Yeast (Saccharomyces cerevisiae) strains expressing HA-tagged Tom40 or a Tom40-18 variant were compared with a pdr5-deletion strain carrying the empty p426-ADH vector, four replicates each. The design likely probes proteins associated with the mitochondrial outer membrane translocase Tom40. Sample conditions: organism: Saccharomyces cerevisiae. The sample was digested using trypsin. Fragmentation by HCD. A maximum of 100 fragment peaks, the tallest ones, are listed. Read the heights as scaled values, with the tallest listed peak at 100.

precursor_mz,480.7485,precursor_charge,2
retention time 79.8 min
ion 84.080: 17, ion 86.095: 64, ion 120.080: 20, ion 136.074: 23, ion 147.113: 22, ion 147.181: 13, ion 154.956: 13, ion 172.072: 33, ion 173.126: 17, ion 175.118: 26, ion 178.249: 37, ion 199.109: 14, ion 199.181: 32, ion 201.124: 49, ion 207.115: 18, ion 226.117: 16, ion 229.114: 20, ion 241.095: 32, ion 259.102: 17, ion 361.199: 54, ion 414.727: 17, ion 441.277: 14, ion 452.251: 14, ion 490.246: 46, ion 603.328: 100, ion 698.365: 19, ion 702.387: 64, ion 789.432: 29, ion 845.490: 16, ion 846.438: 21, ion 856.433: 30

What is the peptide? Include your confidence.
1. NGSVLEWR 0.99

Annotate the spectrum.
y1 175.12; y2 361.20; y3 490.25; y4 603.33; y5 702.39; y6 789.43; y7 846.44; b2 172.07; b3 259.10; y7-H2O^2 414.73; b3-H2O 241.10; imm(L/I) 86.10

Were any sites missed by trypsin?
No missed cleavages.